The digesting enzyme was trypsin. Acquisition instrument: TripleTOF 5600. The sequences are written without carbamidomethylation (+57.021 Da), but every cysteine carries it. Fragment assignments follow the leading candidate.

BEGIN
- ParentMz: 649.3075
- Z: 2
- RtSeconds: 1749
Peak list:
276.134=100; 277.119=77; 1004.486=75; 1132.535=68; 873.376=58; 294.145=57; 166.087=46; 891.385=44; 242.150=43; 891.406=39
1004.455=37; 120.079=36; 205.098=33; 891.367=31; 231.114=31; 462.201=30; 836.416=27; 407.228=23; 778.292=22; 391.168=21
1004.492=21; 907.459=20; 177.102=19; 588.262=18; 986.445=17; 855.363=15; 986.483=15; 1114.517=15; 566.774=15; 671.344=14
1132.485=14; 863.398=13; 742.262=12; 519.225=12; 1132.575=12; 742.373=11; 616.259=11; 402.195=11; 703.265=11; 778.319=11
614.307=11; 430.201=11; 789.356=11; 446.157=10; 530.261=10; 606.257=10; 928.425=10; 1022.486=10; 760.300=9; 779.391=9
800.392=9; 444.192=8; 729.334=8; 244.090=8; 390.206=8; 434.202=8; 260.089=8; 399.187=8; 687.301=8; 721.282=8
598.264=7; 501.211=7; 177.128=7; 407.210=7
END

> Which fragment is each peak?
ion	m/z
y1 +F	166.087
y2 +Q	294.145
y3 +I	407.228
y7	779.391
y8 +G	836.416
y9 +A	907.459
y10 +D	1022.486
b2 +GF	205.098
b3 +A	276.134
b4 +D	391.168
b5 +A	462.201
b6 +G	519.225
b7 +S	606.257
b8 +D	721.282
b9 +G	778.292
b10 +I	891.385
b11 +I	1004.455
b12 +Q	1132.535
y2-17	277.119
y3-17	390.206
b5-18	444.192
b6-18	501.211
b8-18	703.265
b9-18	760.300
b10-18	873.376
b11-18	986.445
b12-18	1114.517
a2	177.102
a5	434.202
a10	863.398
int IQ	242.150
int GSD	260.089
F immonium	120.079

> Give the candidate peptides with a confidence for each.
GFADAGSDGIIQF, probability 0.99

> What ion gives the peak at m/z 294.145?
mz=294.145; ion=y2; description=the last 2 residues (QF), charge 1+

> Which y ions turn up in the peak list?
y1, y2, y3, y7, y8, y9 and y10.

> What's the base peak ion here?
The peak at m/z 276.134 is b3: the first 3 residues (GFA), charge 1+.

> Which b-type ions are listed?
b2, b3, b4, b5, b6, b7, b8, b9, b10, b11 and b12.